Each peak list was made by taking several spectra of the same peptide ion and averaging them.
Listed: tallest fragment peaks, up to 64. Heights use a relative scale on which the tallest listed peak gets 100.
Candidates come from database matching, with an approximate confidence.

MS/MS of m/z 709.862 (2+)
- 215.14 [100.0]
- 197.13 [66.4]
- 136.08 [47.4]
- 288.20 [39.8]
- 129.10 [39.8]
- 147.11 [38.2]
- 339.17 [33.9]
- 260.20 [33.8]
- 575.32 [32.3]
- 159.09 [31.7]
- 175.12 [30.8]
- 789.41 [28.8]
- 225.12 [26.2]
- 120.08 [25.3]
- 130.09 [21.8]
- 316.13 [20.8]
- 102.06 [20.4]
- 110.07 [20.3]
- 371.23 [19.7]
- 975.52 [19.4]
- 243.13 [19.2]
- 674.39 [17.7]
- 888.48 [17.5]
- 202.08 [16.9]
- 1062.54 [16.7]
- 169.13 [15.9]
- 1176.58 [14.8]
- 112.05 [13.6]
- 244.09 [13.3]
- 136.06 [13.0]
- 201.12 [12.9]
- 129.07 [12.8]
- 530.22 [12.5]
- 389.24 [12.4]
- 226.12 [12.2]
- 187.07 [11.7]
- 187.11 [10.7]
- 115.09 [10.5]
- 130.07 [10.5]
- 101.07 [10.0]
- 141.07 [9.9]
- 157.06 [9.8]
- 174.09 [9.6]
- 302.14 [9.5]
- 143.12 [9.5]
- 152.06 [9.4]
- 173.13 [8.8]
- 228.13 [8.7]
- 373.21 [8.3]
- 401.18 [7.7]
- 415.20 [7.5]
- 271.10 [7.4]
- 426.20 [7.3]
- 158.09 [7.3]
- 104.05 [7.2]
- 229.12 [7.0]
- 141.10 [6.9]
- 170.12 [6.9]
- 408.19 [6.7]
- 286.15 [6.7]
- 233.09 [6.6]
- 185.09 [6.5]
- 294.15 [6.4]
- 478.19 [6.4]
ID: ELNSSVDVWELK
Chance of being right: 99%
Not ruled out: -
PTMs: none; Matched intensity: 57%; Protein's organism: Escherichia coli
Fragment annotation: 102.06 -> a1+ | 129.10 -> y1-H2O+ | 130.09 -> y1-NH3+ | 147.11 -> y1+ | 159.09 -> W immonium | 174.09 -> NS-CO internal | 187.11 -> SV internal | 202.08 -> NS internal | 215.14 -> a2+ | 225.12 -> b2-H2O+ | 228.13 -> LN internal | 243.13 -> b2+ | 260.20 -> y2+ | 286.15 -> VW internal | 302.14 -> SVD internal | 316.13 -> WE internal | 339.17 -> b3-H2O+ | 371.23 -> y3-H2O+ | 389.24 -> y3+ | 401.18 -> DVW internal | 415.20 -> VWE internal | 426.20 -> b4-H2O+ | 530.22 -> DVWE internal | 575.32 -> y4+ | 674.39 -> y5+ | 789.41 -> y6+ | 888.48 -> y7+ | 975.52 -> y8+ | 1062.54 -> y9+ | 1176.58 -> y10+

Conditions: The specimen is from Escherichia coli. Fragmentation was done with HCD.